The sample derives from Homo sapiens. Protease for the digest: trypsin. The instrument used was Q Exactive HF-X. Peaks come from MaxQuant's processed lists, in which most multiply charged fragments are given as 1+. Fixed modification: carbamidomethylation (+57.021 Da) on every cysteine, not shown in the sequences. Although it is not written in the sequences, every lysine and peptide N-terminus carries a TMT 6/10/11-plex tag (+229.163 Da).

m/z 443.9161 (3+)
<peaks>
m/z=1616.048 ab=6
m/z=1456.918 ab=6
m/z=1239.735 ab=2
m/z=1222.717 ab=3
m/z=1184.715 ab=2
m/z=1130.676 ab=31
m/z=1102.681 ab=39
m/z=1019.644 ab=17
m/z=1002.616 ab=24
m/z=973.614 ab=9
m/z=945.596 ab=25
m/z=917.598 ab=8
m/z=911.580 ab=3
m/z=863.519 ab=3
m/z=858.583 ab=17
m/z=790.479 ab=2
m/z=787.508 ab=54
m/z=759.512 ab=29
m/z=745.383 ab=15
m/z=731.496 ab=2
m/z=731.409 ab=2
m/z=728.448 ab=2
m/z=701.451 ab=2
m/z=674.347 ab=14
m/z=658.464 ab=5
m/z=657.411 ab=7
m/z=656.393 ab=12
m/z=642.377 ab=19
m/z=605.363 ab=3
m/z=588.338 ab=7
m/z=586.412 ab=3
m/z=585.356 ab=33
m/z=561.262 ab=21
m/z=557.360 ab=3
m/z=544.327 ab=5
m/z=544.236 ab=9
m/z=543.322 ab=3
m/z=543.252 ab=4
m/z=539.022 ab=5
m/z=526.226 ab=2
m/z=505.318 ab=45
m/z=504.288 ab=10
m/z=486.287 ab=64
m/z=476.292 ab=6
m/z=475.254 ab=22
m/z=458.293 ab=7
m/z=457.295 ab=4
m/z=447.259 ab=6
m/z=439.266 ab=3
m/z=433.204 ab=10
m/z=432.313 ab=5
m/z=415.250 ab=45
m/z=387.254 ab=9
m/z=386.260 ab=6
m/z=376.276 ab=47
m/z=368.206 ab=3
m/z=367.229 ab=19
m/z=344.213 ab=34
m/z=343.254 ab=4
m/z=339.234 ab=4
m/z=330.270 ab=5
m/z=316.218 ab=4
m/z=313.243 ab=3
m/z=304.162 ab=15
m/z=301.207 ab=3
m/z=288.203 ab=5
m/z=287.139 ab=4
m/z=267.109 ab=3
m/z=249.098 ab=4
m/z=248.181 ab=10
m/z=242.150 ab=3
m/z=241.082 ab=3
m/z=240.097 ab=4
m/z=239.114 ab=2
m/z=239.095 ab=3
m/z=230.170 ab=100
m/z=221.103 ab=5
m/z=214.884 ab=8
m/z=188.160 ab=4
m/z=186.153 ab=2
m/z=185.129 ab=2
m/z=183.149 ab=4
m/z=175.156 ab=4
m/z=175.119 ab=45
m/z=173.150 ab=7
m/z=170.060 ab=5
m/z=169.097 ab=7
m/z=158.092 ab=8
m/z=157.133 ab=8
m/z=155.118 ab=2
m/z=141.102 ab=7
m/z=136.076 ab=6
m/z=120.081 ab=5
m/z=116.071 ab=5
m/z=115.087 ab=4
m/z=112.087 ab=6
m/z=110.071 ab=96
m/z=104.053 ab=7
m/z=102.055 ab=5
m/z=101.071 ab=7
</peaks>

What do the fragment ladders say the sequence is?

The neutral mass of the precursor (m/z 443.9161, 3+) is 1328.726 Da.

Reading from the C-terminal end, the y series starts at water plus a proton (19.018):
y1 175.119: +156.101 = R
y2 304.162: +129.043 = E
y3 433.204: +129.042 = E
y4 561.262: +128.058 = Q
y5 674.347: +113.085 = L/I
y6 745.383: +71.036 = A
Final y -> MH+: 584.35 = an unresolved gap

b ladder, starting at 1.007 for a proton, read from the N-terminus:
b1 344.213: +343.206 = N with the terminal +229.16
b2 415.250: +71.037 = A
b3 486.287: +71.037 = A
b4 585.356: +99.069 = V
b5 656.393: +71.037 = A

The spectrum matches NAAVALQEER, whose calculated mass is 1328.725 Da. These steps cannot tell L from I.

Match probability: 0.99
Identified fragments: imm(Q) (101.071) | imm(E) (102.055) | imm(R-NH3) (112.087) | y1-NH3 (158.092) | y1 (175.119) | intact tag (230.170) | internal AAV (242.150) | y2 (304.162) | a1 (316.218) | b1 (344.213) | a2 (387.254) | b2 (415.250) | y3 (433.204) | a3 (458.293) | b3 (486.287) | y4-H2O (543.252) | y4-NH3 (544.236) | a4 (557.360) | y4 (561.262) | b4 (585.356) | b5 (656.393) | y5 (674.347) | y6 (745.383)